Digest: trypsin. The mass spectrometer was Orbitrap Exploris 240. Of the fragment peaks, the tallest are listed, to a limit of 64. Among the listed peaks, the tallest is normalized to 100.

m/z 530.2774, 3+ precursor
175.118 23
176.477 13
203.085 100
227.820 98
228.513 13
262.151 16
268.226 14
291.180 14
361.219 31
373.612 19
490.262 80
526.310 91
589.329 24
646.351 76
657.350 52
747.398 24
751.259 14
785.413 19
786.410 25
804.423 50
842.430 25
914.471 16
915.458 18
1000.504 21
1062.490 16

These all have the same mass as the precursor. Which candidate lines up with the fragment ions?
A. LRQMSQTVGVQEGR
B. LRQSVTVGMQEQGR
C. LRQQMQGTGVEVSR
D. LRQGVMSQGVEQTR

Answer: C

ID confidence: 0.99
Fragment matches: 175.12 [y1] | 262.15 [y2] | 361.22 [y3] | 490.26 [y4] | 526.31 [b4] | 589.33 [y5] | 646.35 [y6] | 657.35 [b5] | 747.40 [y7] | 785.41 [b6] | 786.41 [y8-H2O] | 804.42 [y8] | 842.43 [b7] | 914.47 [y9-H2O] | 915.46 [y9-NH3] | 1000.50 [b9]